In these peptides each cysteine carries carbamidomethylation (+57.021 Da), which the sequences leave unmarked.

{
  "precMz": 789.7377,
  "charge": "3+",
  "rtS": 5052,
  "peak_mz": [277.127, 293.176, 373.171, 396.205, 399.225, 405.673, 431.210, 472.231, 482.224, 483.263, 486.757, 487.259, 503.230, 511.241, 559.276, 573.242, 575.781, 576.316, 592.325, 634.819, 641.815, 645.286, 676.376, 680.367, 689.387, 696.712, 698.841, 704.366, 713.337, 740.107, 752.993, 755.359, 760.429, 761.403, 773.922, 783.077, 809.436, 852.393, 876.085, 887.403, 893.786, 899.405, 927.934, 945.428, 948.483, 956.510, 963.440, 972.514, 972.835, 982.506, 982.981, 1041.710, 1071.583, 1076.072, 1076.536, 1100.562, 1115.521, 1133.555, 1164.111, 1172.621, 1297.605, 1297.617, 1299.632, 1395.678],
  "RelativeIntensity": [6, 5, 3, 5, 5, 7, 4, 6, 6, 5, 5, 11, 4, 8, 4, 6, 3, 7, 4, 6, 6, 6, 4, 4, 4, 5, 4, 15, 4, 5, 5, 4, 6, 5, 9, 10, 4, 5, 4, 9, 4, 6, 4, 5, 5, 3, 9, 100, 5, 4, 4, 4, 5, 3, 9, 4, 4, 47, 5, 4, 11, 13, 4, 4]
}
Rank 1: RYAEIASGDLGYVPDALGCVLK
Confidence: 90%
Molecular formula: C105H167N27O33S
Precursor error: -1.2 ppm
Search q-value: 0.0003
Taxon: Escherichia coli
Neutral mass: 2366.191 Da
Order not fixed by the main ion series: R1-A6, G8-D9, P14-D15, G18-K22
Peak assignments: 576.316 y5; 689.387 y6; 760.429 y7; 972.514 y9; 486.757 y9++; 1071.583 y10; 704.366 b6; 396.205 b7++; 963.440 b9; 482.224 b9++; 1076.536 b10; 1133.555 b11; 1395.678 b13; 503.230 b4-NH3; 945.428 b9-H2O; 1115.521 b11-H2O; 676.376 a6; 373.171 internal-SGDL

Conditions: Taxonomy: Escherichia coli. Experimental condition: run type: fraction series; extract: tryptic digest, SCX StageTip fractionation; fraction: SCX fraction 1. Proteins were subjected to digestion with trypsin. The measurements were made on timsTOF Pro.